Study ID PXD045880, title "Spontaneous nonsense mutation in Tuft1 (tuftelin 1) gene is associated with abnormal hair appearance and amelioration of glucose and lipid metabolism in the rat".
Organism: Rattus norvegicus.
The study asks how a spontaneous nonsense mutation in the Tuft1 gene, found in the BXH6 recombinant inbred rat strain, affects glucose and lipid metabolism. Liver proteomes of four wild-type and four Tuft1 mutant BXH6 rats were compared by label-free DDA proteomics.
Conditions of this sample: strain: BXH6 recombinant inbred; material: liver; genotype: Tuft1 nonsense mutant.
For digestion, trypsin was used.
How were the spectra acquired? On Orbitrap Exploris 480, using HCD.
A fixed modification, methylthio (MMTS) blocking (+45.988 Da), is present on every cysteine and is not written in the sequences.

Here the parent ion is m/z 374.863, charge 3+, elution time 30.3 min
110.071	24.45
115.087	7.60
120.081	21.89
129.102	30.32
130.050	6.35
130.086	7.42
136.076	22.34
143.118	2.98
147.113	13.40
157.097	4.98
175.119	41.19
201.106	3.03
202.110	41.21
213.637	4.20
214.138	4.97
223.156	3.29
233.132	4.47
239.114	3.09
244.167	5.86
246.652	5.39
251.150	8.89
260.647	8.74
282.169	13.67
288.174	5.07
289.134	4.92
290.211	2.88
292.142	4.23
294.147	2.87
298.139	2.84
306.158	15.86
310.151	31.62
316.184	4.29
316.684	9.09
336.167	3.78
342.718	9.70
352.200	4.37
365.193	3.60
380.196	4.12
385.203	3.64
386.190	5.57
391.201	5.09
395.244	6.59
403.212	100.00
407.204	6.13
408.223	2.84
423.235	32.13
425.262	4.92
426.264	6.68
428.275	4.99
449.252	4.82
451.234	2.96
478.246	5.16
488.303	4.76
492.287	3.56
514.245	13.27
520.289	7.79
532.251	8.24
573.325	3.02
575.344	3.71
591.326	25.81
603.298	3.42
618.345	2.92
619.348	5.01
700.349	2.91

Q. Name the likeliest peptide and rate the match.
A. ATHLPAEPMR, confident, 99%

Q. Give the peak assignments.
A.
175.119: y1
306.158: y2
403.212: y3
202.110: y3++
532.251: y4
603.298: y5
700.349: y6
310.151: b3
423.235: b4
520.289: b5
260.647: b5++
591.326: b6
289.134: y2-NH3
385.203: y3-H2O
386.190: y3-NH3
514.245: y4-H2O
292.142: b3-H2O
223.156: int(HL-CO)
239.114: int(TH)
251.150: int(HL)
298.139: int(PAE)
352.200: int(THL)
449.252: int(THLP)
110.071: Imm-H

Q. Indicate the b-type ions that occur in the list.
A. b3, b4, b5 and b6.

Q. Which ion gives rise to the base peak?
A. m/z 403.212 represents y3, namely the last 3 residues (PMR), charge 1+.

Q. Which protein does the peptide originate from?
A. Ubiquitin carboxyl-terminal hydrolase 47 (Usp47, A0A8I6A571), residues 772 to 781; the same sequence is also encoded elsewhere (other genes: 1).

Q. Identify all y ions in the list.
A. y1, y2, y3, y4, y5 and y6.